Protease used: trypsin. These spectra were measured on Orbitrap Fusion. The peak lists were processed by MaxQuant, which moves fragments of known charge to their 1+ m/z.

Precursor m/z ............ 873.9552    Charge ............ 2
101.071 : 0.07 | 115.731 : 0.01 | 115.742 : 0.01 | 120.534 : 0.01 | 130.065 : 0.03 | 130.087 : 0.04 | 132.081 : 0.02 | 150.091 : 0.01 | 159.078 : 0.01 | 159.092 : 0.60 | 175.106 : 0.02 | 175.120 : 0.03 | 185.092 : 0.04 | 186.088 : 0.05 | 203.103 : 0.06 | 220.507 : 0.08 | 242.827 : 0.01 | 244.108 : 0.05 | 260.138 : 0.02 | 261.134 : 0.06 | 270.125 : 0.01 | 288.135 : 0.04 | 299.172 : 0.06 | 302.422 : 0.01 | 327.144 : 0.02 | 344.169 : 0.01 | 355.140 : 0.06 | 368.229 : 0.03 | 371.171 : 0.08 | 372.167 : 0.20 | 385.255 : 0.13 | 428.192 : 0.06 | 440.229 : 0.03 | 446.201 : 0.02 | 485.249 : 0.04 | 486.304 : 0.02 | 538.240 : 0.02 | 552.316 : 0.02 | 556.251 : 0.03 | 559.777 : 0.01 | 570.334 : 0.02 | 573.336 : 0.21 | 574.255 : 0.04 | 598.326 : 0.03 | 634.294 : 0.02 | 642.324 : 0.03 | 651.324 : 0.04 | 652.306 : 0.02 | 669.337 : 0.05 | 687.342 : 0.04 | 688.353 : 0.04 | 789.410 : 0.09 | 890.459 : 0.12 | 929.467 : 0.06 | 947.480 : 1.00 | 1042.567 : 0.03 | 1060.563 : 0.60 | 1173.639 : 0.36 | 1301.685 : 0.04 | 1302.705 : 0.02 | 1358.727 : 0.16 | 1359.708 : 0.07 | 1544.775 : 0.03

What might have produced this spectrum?
#1 TTWGQLLGTTDSTPIR - confident

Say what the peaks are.
m/z 101.071: imm(Q)
m/z 159.078: GT internal
m/z 159.092: imm(W)
m/z 175.106: a2
m/z 175.120: y1
m/z 185.092: b2-18
m/z 186.088: GQ internal
m/z 203.103: b2
m/z 244.108: WG internal
m/z 260.138: TW-28 internal
m/z 270.125: TW-18 internal
m/z 288.135: TW internal
m/z 299.172: GQL internal
m/z 368.229: y3-17
m/z 371.171: b3-18
m/z 372.167: WGQ internal
m/z 385.255: y3
m/z 428.192: b4-18
m/z 446.201: b4
m/z 485.249: WGQL internal
m/z 486.304: y4
m/z 556.251: b5-18
m/z 573.336: y5
m/z 574.255: b5
m/z 669.337: b6-18
m/z 687.342: b6
m/z 688.353: y6
m/z 789.410: y7
m/z 890.459: y8
m/z 929.467: y9-18
m/z 947.480: y9
m/z 1042.567: y10-18
m/z 1060.563: y10
m/z 1173.639: y11
m/z 1301.685: y12
m/z 1358.727: y13